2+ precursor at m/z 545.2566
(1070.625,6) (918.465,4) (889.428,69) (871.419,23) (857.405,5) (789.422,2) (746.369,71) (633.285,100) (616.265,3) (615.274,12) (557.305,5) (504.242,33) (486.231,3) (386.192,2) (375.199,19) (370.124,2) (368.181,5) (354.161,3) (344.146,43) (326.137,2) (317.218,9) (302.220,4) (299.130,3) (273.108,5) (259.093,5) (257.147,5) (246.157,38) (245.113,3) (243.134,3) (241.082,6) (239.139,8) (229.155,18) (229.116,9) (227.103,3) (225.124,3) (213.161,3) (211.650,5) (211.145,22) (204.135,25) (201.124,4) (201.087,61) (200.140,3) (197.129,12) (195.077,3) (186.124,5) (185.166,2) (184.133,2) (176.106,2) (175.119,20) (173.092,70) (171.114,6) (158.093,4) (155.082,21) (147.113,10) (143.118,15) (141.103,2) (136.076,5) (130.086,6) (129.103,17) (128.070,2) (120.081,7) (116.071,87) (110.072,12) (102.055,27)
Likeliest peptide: AEE[Methyl]IEEEAR (highly likely, 90%)
Molecular formula: C44H72N12O20
Monoisotopic mass: 1088.4986 Da
Matched intensity: 63%
Bonds covered: 7 of 8
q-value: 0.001
Species: Bacillus subtilis
Observed mass: 1088.499 Da
Marked peaks:
(1070.625,6)(unassigned) (918.465,4)(unassigned) (889.428,69)(y_7+) (871.419,23)(y_7-H2O+) (857.405,5)(unassigned) (789.422,2)(unassigned) (746.369,71)(y_6+) (633.285,100)(y_5+) (616.265,3)(unassigned) (615.274,12)(y_5-H2O+) (557.305,5)(unassigned) (504.242,33)(y_4+) (486.231,3)(y_4-H2O+) (386.192,2)(internal-EE[Methyl]I) (375.199,19)(y_3+) (370.124,2)(unassigned) (368.181,5)(internal-EE[Methyl]I-H2O) (354.161,3)(unassigned) (344.146,43)(b_3+) (326.137,2)(b_3-H2O+) (317.218,9)(unassigned) (302.220,4)(unassigned) (299.130,3)(unassigned) (273.108,5)(internal-EE[Methyl]) (259.093,5)(internal-EE) (257.147,5)(unassigned) (246.157,38)(y_2+) (245.113,3)(internal-EE[Methyl]-CO) (243.134,3)(internal-IE) (241.082,6)(internal-EE-H2O) (239.139,8)(unassigned) (229.155,18)(unassigned) (229.116,9)(unassigned) (227.103,3)(unassigned) (225.124,3)(internal-IE-H2O) (213.161,3)(unassigned) (211.650,5)(unassigned) (211.145,22)(unassigned) (204.135,25)(unassigned) (201.124,4)(unassigned) (201.087,61)(b_2+) (200.140,3)(unassigned) (197.129,12)(unassigned) (195.077,3)(unassigned) (186.124,5)(unassigned) (185.166,2)(unassigned) (184.133,2)(unassigned) (176.106,2)(unassigned) (175.119,20)(y_1+) (173.092,70)(a_2+) (171.114,6)(unassigned) (158.093,4)(y_1-NH3+) (155.082,21)(unassigned) (147.113,10)(unassigned) (143.118,15)(unassigned) (141.103,2)(unassigned) (136.076,5)(unassigned) (130.086,6)(unassigned) (129.103,17)(unassigned) (128.070,2)(unassigned) (120.081,7)(unassigned) (116.071,87)(unassigned) (110.072,12)(unassigned) (102.055,27)(Imm-E)

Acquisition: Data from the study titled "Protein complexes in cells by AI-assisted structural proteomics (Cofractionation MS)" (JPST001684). Sample species: Bacillus subtilis subsp. subtilis str. 168. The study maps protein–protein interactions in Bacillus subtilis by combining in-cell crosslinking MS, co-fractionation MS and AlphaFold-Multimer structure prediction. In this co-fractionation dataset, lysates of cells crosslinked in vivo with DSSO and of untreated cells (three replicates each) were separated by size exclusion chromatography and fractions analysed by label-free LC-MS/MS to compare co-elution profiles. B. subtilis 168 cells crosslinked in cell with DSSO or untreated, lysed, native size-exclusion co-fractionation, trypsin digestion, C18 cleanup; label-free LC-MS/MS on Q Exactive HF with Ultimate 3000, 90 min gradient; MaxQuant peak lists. Conditions of this sample: strain: 168. Digest: trypsin.